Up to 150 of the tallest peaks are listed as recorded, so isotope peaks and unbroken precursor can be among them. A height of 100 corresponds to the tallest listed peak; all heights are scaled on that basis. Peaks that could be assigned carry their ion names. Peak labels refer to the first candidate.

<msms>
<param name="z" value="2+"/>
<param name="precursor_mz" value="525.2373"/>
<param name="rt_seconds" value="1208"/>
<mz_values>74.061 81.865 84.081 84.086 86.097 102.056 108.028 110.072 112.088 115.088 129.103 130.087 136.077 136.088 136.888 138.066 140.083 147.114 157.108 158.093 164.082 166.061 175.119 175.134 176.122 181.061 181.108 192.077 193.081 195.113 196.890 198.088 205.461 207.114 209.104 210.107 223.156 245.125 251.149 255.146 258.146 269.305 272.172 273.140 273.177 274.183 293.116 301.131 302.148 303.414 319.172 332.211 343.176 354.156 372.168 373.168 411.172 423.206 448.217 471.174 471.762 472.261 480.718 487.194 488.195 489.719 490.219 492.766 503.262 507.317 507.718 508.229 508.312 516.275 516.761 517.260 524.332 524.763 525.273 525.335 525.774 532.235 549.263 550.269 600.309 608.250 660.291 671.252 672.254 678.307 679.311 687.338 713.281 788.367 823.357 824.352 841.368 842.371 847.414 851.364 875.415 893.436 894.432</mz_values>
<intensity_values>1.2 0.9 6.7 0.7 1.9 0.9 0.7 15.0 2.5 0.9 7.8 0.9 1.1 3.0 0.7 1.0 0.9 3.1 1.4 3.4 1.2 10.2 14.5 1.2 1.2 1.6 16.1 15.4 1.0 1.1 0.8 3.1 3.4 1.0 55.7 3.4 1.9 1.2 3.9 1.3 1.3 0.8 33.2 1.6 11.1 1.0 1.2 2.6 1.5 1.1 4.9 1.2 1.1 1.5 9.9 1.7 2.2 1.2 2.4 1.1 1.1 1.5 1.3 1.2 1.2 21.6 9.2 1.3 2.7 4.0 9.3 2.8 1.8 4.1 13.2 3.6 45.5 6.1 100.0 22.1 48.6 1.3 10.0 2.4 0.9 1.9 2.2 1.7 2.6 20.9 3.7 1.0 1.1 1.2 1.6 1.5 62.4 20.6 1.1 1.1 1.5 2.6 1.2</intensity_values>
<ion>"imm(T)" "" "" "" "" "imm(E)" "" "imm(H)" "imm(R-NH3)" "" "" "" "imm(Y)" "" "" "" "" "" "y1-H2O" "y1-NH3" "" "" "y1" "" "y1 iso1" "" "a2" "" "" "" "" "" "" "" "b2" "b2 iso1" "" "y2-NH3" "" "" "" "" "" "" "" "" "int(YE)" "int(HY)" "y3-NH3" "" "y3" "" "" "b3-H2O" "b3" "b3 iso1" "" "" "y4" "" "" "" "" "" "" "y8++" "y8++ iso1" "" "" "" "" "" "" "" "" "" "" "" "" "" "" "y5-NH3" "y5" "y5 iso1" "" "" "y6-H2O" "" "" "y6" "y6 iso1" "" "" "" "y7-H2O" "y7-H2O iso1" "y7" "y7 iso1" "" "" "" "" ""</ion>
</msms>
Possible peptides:
1) AHYETEGSR 0.99
PTMs: none; Molecular formula: C43H64N14O17; Calculated mass: 1048.4574 Da; Precursor error: +2.5 ppm; Matched intensity: 42%

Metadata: The specimen is from Homo sapiens. Protein cleavage by trypsin. Instrument: Q Exactive HF; fragmentation: HCD.